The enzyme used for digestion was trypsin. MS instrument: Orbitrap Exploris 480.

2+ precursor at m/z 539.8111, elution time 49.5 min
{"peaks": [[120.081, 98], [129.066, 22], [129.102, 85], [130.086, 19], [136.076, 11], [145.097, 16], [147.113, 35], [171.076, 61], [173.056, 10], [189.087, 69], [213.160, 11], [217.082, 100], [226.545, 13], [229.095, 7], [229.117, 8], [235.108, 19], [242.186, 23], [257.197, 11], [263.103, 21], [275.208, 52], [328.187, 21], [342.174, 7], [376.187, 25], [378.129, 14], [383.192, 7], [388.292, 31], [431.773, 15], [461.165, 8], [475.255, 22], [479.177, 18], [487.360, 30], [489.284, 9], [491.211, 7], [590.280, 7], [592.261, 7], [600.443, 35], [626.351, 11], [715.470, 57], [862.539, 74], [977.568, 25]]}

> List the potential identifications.
TDFDIVIKK
Confidence: confident

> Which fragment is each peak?
147.113  y1 +K
275.208  y2 +K
388.292  y3 +I
487.360  y4 +V
600.443  y5 +I
715.470  y6 +D
862.539  y7 +F
431.773  y7²⁺
977.568  y8 +D
489.284  y8²⁺
217.082  b2 +TD
479.177  b4 +FD
592.261  b5 +I
129.102  y1-H2O
130.086  y1-NH3
257.197  y2-H2O
461.165  b4-H2O
189.087  a2
213.160  internal-IV
229.117  internal-DI
235.108  internal-DF-CO
242.186  internal-IK
263.103  internal-DF
328.187  internal-DIV
376.187  internal-FDI
378.129  internal-DFD
475.255  internal-FDIV
491.211  internal-DFDI
120.081  F immonium

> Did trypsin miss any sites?
1 skipped, after K8.

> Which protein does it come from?
Uncharacterized protein (Ferpe_1343, H9UD27), residues 358 to 366.